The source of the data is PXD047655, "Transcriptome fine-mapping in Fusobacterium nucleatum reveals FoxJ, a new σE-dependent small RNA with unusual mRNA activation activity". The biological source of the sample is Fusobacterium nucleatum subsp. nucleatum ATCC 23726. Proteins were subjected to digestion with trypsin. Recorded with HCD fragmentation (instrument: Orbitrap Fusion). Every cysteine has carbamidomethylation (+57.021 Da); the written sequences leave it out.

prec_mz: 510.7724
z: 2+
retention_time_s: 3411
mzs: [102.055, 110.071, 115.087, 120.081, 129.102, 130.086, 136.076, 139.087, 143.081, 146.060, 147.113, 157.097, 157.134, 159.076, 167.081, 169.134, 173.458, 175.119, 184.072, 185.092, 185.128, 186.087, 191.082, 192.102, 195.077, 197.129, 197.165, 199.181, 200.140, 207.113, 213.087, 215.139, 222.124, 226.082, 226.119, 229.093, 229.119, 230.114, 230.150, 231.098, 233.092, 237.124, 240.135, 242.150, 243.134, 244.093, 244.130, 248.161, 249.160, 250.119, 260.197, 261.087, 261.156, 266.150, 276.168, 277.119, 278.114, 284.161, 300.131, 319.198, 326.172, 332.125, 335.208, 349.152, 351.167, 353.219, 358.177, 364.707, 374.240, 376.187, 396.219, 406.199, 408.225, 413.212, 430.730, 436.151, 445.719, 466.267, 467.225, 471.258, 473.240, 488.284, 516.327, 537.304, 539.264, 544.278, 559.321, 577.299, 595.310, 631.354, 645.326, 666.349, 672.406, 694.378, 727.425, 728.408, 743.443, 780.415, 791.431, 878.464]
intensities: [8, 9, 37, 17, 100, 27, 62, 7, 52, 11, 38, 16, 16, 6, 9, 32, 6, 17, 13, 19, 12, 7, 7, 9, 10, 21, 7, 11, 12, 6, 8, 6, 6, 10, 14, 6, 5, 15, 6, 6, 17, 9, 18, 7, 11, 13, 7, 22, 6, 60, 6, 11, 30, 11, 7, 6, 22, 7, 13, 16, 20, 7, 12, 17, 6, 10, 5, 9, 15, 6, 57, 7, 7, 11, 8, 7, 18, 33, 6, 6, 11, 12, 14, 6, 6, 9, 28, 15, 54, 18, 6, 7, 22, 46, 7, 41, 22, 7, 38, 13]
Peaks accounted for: 102.055 is immonium E | 115.087 is a2 | 120.081 is immonium F | 129.102 is y1-H2O | 130.086 is y1-NH3 | 143.081 is b2 | 147.113 is y1 | 230.114 is b3 | 230.150 is y2-H2O | 248.161 is y2 | 266.150 is int. SPV-H2O | 284.161 is int. SPV | 319.198 is y3 | 326.172 is int. PVE | 358.177 is int. VEF-H2O | 376.187 is int. VEF | 396.219 is y7 2+ | 408.225 is b5-H2O | 430.730 is y8-H2O 2+ | 466.267 is y4 | 473.240 is int. PVEF | 544.278 is int. PVEFA | 577.299 is y5-H2O | 595.310 is y5 | 645.326 is int. PVEFAT | 694.378 is y6 | 791.431 is y7 | 878.464 is y8
Possible peptides:
* AASPVEFATK (99%)
PTMs: none; Formula: C46H73N11O15; Monoisotopic mass: 1019.5288 Da; Precursor mass error: +1.5 ppm; Matched intensity: 42%; From protein: Pyruvate synthase (nifJ, D5RDA3); Organism: Fusobacterium nucleatum